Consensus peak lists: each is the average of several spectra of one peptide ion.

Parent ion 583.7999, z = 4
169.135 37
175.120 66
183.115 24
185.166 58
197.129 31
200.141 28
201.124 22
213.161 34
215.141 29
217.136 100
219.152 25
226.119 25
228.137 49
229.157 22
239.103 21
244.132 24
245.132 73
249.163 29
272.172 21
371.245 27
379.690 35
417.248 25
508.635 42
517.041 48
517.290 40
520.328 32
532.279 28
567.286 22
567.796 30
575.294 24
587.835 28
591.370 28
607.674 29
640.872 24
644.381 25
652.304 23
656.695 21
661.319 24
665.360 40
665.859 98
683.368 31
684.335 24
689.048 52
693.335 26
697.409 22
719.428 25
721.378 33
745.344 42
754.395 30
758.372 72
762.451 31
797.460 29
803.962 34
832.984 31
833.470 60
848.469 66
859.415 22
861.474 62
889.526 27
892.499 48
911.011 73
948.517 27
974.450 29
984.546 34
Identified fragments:
| m/z | ion |
|---|---|
| 758.37 | y6+ |
| 848.47 | b8+ |
| 175.12 | y1+ |
| 379.69 | y6++ |
| 520.33 | b5+ |
| 974.45 | y8+ |
| 591.37 | b6+ |
| 532.28 | y4+ |
| 693.34 | y13++ |
| 719.43 | b7+ |
| 417.25 | y3+ |
| 661.32 | y5+ |
| 684.34 | y13-H2O++ |
| 859.42 | y7+ |
Call: IHVAVAQEVPGTGVDTPEDLER
Reliability: near certain
Formula: C100H162N28O36
Calculated mass: 2331.1707 Da
Share of listed intensity explained: 21%
Source protein: 3-deoxy-manno-octulosonate cytidylyltransferase (kdsB, P04951)
Protein positions: 221-242
Taxon: Escherichia coli

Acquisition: Derived from Escherichia coli. Fragment ions were generated by HCD.